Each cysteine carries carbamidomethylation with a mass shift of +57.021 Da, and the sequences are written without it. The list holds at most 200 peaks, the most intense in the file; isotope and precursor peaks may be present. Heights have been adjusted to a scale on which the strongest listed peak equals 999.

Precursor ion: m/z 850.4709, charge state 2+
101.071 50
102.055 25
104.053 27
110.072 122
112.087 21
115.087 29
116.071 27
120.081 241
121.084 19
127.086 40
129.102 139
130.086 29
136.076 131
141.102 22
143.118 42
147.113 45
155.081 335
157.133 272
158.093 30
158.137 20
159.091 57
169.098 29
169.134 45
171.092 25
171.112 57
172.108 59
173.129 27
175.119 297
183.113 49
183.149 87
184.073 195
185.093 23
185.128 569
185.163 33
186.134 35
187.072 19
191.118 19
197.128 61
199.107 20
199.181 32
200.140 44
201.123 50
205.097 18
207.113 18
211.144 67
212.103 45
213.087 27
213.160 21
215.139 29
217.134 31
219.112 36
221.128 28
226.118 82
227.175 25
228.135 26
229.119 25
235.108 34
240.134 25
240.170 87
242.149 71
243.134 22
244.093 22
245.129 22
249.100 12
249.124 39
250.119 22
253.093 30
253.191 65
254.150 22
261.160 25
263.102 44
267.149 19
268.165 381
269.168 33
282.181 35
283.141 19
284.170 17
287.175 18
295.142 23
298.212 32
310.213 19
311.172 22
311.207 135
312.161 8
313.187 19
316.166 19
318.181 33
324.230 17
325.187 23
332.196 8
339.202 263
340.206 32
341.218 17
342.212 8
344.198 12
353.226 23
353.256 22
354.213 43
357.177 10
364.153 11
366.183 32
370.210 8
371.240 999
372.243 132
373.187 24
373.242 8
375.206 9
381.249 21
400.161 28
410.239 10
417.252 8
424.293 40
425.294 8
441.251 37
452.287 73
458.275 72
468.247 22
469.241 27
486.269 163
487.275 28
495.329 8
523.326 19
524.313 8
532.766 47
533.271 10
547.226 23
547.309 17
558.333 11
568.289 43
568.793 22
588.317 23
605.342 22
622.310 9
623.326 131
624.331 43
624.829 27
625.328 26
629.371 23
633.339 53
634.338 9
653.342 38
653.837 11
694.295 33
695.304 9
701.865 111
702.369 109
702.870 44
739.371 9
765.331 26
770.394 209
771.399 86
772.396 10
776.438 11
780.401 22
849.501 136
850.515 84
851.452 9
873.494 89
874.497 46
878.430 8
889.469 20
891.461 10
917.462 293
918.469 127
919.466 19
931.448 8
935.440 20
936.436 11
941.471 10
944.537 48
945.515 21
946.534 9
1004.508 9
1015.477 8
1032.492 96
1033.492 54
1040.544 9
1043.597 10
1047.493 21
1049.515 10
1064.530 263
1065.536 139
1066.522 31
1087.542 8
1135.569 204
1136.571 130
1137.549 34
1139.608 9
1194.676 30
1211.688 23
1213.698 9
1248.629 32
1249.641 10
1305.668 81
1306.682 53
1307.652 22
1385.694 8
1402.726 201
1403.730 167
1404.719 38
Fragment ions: 110.07: Imm-H | 112.09: Imm-R-NH3 | 120.08: Imm-F | 121.08: Imm-F isotope | 127.09: int PG-CO | 143.12: int GL-CO | 155.08: int PG | 157.13: a2 | 158.09: y1-NH3 | 158.14: a2 isotope | 169.13: int PV-CO | 171.11: int GL | 175.12: y1 | 183.15: int LP-CO | 185.09: int DP-CO | 185.13: b2 | 191.12: int AF-CO | 197.13: int PV | 211.14: int LP | 213.09: int DP | 219.11: int AF | 242.15: int GLA | 253.09: int HD | 267.15: int FF-CO | 268.17: int LPG | 269.17: int LPG isotope | 282.18: int ALP | 295.14: int FF | 298.21: b3 | 332.20: int LAF | 339.20: int ALPG | 340.21: int ALPG isotope | 354.21: y3-NH3 | 366.18: int AFF | 371.24: y3 | 372.24: y3 isotope | 381.25: int LPGL | 400.16: int FHD | 424.29: a5 | 425.29: a5 isotope | 452.29: b5 | 469.24: y4-NH3 | 486.27: y4 | 487.28: y4 isotope | 532.77: y8²⁺ | 533.27: y8²⁺ isotope | 547.23: int FFHD | 568.29: y9²⁺ | 568.79: y9²⁺ isotope | 623.33: y5 | 624.33: y5 isotope | 633.34: int PGLAFF | 634.34: int PGLAFF isotope | 653.34: y11²⁺ | 701.87: y12²⁺ | 702.37: y12²⁺ isotope | 702.87: y12²⁺ 2nd isotope | 770.39: y6 | 771.40: y6 isotope | 772.40: y6 2nd isotope | 917.46: y7 | 918.47: y7 isotope | 919.47: y7 2nd isotope | 1064.53: y8 | 1065.54: y8 isotope | 1135.57: y9 | 1136.57: y9 isotope | 1305.67: y11 | 1306.68: y11 isotope | 1385.69: y12-NH3 | 1402.73: y12 | 1403.73: y12 isotope
Top candidate: IALPGLAFFFHDPVR
Estimated probability: 99%
Elemental formula: C84H122N20O18 | Mass error: +1.6 ppm | Explained intensity: 66% | Bonds covered: 12 of 14 | Protein's organism: Neurospora crassa | Residues whose order the peaks leave open: I1-A2, P13-V14

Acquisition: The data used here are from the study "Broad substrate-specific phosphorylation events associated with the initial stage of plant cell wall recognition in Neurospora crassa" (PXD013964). Sample species: Neurospora crassa. Mycelia lysed, reduced, alkylated, trypsin digested, C18 desalted; 200 µg peptides enriched for phosphopeptides by Fe3+-NTA IMAC; label-free LC-MS/MS on Q Exactive (HF) for global and phospho-proteome. Conditions of this sample: strain: FGSC 2489; genotype: wild type; medium: Vogel's salts, pre-grown on 2% sucrose; treatment: glucomannodextrins; dose: 2 mM; time: 2 minute. The proteins had been digested by trypsin.